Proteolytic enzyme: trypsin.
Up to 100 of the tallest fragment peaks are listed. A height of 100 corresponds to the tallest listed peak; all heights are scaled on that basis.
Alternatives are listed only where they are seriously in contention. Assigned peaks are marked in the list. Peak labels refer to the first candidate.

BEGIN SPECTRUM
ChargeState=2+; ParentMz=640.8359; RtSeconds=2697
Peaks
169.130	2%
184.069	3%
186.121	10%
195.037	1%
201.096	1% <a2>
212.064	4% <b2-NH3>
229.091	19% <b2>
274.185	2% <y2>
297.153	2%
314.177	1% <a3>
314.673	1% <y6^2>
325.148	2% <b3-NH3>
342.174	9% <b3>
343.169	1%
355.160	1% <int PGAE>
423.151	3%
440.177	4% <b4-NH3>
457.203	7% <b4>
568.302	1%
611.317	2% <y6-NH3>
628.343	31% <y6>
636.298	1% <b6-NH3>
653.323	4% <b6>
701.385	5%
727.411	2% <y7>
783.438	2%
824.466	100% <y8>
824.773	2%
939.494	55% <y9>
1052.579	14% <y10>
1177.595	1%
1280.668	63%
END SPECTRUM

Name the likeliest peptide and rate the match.
NNIDPVPGAEVR - 0.99